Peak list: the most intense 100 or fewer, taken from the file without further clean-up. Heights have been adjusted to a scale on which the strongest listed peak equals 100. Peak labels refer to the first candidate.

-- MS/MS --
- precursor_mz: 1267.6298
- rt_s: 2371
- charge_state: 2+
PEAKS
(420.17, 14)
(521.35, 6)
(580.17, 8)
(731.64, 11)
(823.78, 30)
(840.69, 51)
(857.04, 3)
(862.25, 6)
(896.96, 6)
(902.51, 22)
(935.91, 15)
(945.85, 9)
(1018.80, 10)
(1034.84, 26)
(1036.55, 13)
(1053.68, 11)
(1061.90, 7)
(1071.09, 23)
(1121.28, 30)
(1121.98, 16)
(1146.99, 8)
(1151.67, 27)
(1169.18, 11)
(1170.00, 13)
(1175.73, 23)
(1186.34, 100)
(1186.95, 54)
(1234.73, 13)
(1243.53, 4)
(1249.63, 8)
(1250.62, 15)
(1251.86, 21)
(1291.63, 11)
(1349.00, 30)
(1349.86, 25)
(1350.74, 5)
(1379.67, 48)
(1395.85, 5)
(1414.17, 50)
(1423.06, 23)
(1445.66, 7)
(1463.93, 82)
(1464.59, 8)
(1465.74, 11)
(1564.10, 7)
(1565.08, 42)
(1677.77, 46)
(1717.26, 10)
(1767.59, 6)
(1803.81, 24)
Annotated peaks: y_7 (731.64), y_10 +TAM (1034.84), y_11 +S (1121.98), y_12 +L (1234.73), y_13 +G (1291.63), y_14 +G (1349.00), y_15 +D (1463.93), y_16 +T (1565.08), y_17 +I (1677.77), y_18²⁺ +D (896.96), y_24²⁺ (1175.73), b_12 (1186.95), b_13 +G (1243.53), b_19 (1803.81), y_15-H2O (1445.66), b_9-NH3 (840.69), b_11-H2O (1053.68), b_15-H2O (1395.85), y_14 iso1 (1349.86)
Top candidate: IAGNNGTNDITDGGLSTAMGSVEVIK - 0.99
PTMs: none
Molecular formula: C104H176N30O41S
Bonds covered: 11 of 25
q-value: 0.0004
Neutral mass: 2533.245 Da
Specificity: one end was not made by the enzyme
Residues the ladder does not order: I1-A2, G3-N8, T17-M19, G20-K26

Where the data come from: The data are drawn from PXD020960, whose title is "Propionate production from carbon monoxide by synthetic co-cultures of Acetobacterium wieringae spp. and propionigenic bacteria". The study covers Acetobacterium wieringae and Anaerotignum neopropionicum DSM 3847. Proteolysis was carried out with trypsin. The peptide ions were fragmented by CID; the mass spectrometer was LTQ Orbitrap. Fragment m/z values are accurate only to about 0.5.